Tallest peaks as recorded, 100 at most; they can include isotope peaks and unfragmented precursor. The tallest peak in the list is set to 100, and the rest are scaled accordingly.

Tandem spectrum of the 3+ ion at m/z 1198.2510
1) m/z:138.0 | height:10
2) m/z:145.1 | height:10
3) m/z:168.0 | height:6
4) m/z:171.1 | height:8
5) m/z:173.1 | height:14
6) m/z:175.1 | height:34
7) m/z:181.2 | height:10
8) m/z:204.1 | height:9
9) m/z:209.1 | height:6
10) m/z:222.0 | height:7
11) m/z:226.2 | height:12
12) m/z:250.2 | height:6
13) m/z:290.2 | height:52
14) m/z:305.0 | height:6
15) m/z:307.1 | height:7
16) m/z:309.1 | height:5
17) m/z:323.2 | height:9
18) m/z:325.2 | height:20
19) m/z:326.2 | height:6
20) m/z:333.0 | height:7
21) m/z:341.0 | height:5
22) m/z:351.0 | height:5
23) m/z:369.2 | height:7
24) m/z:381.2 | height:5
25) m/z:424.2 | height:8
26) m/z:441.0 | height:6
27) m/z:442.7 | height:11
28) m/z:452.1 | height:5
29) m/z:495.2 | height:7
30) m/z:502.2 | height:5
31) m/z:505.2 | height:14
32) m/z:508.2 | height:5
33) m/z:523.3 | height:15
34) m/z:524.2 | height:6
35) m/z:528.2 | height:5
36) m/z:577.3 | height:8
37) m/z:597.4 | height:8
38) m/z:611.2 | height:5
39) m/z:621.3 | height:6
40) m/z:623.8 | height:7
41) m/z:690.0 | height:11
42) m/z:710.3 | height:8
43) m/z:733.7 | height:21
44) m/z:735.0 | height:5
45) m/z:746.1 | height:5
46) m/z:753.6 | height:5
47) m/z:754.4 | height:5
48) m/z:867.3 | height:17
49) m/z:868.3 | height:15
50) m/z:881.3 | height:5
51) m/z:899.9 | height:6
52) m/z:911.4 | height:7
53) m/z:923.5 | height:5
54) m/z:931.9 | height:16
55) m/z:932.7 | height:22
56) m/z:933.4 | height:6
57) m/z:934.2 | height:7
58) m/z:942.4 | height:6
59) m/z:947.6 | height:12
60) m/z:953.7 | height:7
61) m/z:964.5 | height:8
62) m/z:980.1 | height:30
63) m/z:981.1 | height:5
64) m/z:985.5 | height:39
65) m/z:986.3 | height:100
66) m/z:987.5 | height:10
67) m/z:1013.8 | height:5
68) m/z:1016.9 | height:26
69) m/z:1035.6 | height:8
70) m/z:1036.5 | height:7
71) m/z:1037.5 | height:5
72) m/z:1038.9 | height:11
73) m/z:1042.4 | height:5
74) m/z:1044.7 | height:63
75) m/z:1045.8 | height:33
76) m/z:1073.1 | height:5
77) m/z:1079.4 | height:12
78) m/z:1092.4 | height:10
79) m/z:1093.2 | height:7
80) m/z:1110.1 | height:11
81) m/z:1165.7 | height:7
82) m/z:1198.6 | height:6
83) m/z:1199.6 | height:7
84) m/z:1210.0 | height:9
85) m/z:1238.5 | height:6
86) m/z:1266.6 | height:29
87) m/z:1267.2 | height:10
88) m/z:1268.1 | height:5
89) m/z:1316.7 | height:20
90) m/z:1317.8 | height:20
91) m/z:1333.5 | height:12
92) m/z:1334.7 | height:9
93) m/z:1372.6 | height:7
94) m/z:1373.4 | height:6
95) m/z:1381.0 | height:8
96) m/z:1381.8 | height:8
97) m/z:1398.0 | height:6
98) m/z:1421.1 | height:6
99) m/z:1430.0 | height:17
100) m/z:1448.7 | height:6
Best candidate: not identified

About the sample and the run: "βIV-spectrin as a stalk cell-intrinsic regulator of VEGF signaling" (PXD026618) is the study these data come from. The sample comes from Mus musculus. The study asks how the cytoskeletal protein betaIV-spectrin regulates sprouting angiogenesis and VEGF receptor 2 signaling. Proteomes and phosphoproteomes of control and betaIV-spectrin knockdown (shRNA) mouse embryonic endothelial cells were compared by label-free LC-MS/MS. The sample: material: endothelial cells. The spectra were recorded on Orbitrap Fusion Lumos. Low-resolution MS/MS; allow 0.5 m/z on fragment masses.